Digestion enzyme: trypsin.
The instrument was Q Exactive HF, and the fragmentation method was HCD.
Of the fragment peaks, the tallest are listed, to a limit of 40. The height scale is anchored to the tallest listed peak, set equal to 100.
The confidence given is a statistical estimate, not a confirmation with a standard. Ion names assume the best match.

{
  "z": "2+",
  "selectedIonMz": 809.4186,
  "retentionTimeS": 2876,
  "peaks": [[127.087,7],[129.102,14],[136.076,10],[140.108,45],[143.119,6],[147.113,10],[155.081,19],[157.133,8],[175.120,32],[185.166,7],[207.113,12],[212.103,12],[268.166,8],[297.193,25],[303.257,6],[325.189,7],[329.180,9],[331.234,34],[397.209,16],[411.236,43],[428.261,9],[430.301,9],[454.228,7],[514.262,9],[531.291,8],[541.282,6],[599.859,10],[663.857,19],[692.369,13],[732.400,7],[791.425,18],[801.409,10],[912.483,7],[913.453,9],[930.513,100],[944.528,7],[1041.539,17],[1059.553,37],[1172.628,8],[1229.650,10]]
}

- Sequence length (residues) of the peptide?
  Residue count: 15.

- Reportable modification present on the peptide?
  Yes, record propionylation on K14.

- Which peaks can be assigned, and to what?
  - int GP-CO, 127.087
- y1-H2O, 129.102
- immonium Y, 136.076
- y1, 147.113
- int GP, 155.081
- a2, 207.113
- int GPG, 212.103
- int PGI, 268.166
- int GPGI, 325.189
- y2, 331.234
- int PGIE, 397.209
- y3, 430.301
- b6-H2O, 541.282
- y12++, 663.857
- y13++, 692.369
- y6, 732.400
- y8-H2O, 912.483
- y8, 930.513
- y9-H2O, 1041.539
- y9, 1059.553
- y10, 1172.628
- y11, 1229.650

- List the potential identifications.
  {"AYGPGIEPTGNMVK(prop)K": 0.90}